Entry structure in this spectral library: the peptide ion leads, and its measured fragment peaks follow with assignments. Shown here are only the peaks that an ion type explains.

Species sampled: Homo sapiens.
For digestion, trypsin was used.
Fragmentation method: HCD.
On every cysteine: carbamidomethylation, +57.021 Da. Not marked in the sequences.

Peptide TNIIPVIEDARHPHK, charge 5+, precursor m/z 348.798
"110.072","25" "Imm-H"; "129.102","21" "y1-H2O"; "130.086","12" "y1-NH3"; "147.113","13" "y1"; "169.134","45" "int(PV-CO)"; "191.116","7" "y3++"; "197.128","16" "int(PV)"; "198.088","7" "b2-H2O"
"207.124","11" "int(HP-CO)"; "216.098","100" "b2"; "235.119","21" "int(HP)"; "249.145","9" "y6+++"; "266.160","6" "y2-H2O"; "284.168","6" "y2"; "329.182","37" "b3"; "363.215","5" "y3-H2O"
"373.214","24" "y6++"; "381.224","14" "y3"; "430.729","7" "y7++"; "442.266","10" "b4"; "486.244","10" "y8-H2O++"; "495.249","25" "y8++"; "551.791","20" "y9++"; "601.326","13" "y10++"
How sure: 99%

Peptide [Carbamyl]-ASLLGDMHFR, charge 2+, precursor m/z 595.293
"184.071","7" "b2-H2O"; "201.123","6" "int(SL)"; "202.082","25" "b2"; "287.170","10" "a3"; "297.155","32" "b3-H2O"; "315.165","31" "b3"; "322.186","7" "y2"; "381.670","8" "y6++"
"428.251","4" "b4"; "438.212","13" "y7++"; "459.245","7" "y3"; "494.754","5" "y8++"; "590.285","26" "y4"; "705.311","11" "y5"; "762.332","100" "y6"; "875.416","62" "y7"
"988.499","7" "y8"; "1075.528","7" "y9"
How sure: 99%

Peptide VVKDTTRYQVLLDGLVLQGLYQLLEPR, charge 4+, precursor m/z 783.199
"101.071","17" "Imm-Q"; "136.076","75" "Imm-Y"; "171.149","19" "a2"; "175.119","25" "y1"; "201.123","62" "int(LD-CO)"; "227.175","10" "int(LL)"; "229.118","19" "int(LD)"; "242.149","16" "int(LQ)"
"255.144","11" "y2-NH3"; "272.171","100" "y2"; "292.129","15" "int(YQ)"; "299.171","12" "int(LQG)"; "401.213","30" "y3"; "514.299","26" "y4"; "627.385","22" "y5"; "652.372","11" "b11++"
"738.413","13" "y6-NH3"; "755.435","22" "y6"; "794.939","32" "b14++"; "851.477","24" "b15++"; "901.013","12" "b16++"; "918.505","33" "y7"; "1088.606","30" "y9"
How sure: 99%